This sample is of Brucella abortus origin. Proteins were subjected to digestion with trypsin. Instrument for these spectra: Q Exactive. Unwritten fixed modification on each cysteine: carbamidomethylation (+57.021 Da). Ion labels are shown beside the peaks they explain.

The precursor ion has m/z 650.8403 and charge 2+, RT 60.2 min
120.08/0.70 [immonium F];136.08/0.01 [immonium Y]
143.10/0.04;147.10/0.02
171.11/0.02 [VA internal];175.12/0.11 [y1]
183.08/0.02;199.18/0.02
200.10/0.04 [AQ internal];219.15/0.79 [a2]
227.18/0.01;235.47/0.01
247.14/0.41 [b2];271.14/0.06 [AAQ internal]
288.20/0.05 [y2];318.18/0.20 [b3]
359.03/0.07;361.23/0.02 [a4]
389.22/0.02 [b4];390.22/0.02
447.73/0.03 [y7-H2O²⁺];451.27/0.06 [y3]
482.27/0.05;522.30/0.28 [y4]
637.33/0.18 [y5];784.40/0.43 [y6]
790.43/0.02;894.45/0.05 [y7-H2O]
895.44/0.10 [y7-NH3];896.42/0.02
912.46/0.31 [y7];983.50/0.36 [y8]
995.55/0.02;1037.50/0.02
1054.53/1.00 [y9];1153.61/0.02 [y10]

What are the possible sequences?
FVAAQFDAYLR, probability 0.99

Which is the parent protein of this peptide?
L-threonine aldolase (BruAb2_0052, Q57A31), residues 240 to 250.

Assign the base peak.
What appears at m/z 1054.53 is y9, namely the last 9 residues (AAQFDAYLR), charge 1+.

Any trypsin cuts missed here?
There are none.